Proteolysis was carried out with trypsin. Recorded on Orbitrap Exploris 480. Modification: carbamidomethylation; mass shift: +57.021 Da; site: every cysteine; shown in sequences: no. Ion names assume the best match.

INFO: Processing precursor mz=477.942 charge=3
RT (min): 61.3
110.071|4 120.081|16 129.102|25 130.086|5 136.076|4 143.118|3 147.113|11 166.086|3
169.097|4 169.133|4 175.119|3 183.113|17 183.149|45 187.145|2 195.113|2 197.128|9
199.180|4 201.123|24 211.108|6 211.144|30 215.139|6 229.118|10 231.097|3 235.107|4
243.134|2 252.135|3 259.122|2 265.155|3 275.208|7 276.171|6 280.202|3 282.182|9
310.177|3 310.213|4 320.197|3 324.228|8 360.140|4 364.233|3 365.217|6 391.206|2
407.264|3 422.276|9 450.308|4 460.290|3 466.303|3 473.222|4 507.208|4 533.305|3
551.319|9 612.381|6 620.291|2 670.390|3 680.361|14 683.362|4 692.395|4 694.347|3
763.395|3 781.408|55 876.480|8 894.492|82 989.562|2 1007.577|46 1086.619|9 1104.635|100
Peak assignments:
m/z 147.113: y1
m/z 275.208: y2
m/z 422.276: y3
m/z 551.319: y4
m/z 680.361: y5
m/z 781.408: y6
m/z 391.206: y6 2+
m/z 894.492: y7
m/z 1007.577: y8
m/z 1104.635: y9
m/z 229.118: b2
m/z 129.102: y1-H2O
m/z 130.086: y1-NH3
m/z 533.305: y4-H2O
m/z 763.395: y6-H2O
m/z 876.480: y7-H2O
m/z 989.562: y8-H2O
m/z 1086.619: y9-H2O
m/z 211.108: b2-H2O
m/z 310.177: b3-H2O
m/z 201.123: a2
m/z 169.133: int(VP-CO)
m/z 183.149: int(PL-CO)
m/z 187.145: int(LT-CO)
m/z 197.128: int(VP)
m/z 211.144: int(PL)
m/z 215.139: int(LT)
m/z 231.097: int(TE)
m/z 276.171: int(FK)
m/z 310.213: int(VPL)
m/z 324.228: int(PLL)
m/z 360.140: int(TEE)
m/z 473.222: int(LTEE)
m/z 507.208: int(TEEF)
m/z 683.362: int(PLLTEE)
m/z 120.081: F immonium
Plausible peptides:
* EVVPLLTEEFKK (very high, 99%)
Calculated mass: 1430.8021 Da | Share of listed intensity explained: 84% | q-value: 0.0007 | Precursor neutral mass: 1430.804 Da | Specificity: one end was not made by the enzyme